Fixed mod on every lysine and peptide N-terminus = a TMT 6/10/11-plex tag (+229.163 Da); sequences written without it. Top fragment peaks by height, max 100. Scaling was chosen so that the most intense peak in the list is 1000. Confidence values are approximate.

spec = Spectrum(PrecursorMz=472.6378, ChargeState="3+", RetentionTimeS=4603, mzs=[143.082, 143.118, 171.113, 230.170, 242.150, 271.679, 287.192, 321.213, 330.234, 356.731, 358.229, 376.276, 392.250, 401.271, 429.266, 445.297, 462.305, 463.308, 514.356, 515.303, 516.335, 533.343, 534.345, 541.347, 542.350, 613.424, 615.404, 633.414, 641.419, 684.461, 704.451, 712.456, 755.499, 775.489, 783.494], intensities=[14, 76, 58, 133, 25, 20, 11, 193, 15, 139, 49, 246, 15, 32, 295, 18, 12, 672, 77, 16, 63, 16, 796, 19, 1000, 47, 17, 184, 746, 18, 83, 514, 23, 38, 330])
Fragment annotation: 143.082 is int. AA, 143.118 is int. VA-CO, 171.113 is int. VA, 230.170 is whole tag, 242.150 is int. VAA, 287.192 is b_1, 330.234 is a_2, 358.229 is b_2, 376.276 is y_1, 401.271 is a_3, 429.266 is b_3, 445.297 is y_2-H2O, 463.308 is y_2, 514.356 is a_4, 516.335 is y_3-H2O, 534.345 is y_3, 542.350 is b_4, 613.424 is a_5, 615.404 is y_4-H2O, 633.414 is y_4, 641.419 is b_5, 684.461 is a_6, 704.451 is y_5, 712.456 is b_6, 755.499 is a_7, 775.489 is y_6, 783.494 is b_7
Sequence: GAALVAAVASK
P(correct): 99%
Mods: only the fixed ones; Theoretical neutral mass: 1414.8913 Da; Mass error: +0.2 ppm; Source protein: Phosphotransferase (Hex-C, Q9GTU5); Position in protein: 442-452; Precursor neutral mass: 1414.892 Da

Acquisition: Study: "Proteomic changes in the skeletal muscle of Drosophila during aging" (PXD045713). The specimen is from Drosophila melanogaster. Conditions of this sample: run type: fraction series; strain: w1118; material: thorax (skeletal muscle), male; mixed conditions: age 1 week and 8 weeks; fraction: 12. Proteolysis was carried out with trypsin. Which instrument and fragmentation? Orbitrap Fusion and HCD.